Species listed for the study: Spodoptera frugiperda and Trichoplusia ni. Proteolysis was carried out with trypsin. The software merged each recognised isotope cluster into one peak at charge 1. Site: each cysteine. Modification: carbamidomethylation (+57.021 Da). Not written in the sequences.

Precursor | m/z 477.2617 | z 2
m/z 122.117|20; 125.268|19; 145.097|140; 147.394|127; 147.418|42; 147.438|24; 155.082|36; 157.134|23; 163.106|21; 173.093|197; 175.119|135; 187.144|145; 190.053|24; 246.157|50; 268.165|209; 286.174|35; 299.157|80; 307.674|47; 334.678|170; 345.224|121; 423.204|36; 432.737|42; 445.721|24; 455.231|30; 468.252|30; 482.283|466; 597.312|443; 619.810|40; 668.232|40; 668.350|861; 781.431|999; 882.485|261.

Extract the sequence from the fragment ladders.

The precursor has m/z 477.2617 and charge 2+, which gives a neutral mass of 952.509 Da.

y ladder (C-terminus first), start = water + proton (19.018):
y1 175.119: +156.101 = R
y2 246.157: +71.038 = A
y3 345.224: +99.067 = V
y4 482.283: +137.059 = H
y5 597.312: +115.029 = D
y6 668.350: +71.038 = A
y7 781.431: +113.081 = L/I
y8 882.485: +101.054 = T
Final y -> MH+: 71.03 = A

b-ion ladder, read starting at the N-terminus, from a single proton (1.007):
b2 173.093: +172.086 = a gap that fits A + T (order open)
b3 286.174: +113.081 = L/I

Assigned peptide ATLADHVAR, theoretical mass 952.509 Da. The ladders do not distinguish L from I.

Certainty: almost certain
Peak labels:
mz,ion
145.097,a2
155.082,b2-H2O
173.093,b2
175.119,y1
246.157,y2
268.165,b3-H2O
286.174,b3
299.157,y5²⁺
334.678,y6²⁺
345.224,y3
432.737,y8-H2O²⁺
468.252,parent-H2O²⁺
482.283,y4
597.312,y5
668.350,y6
781.431,y7
882.485,y8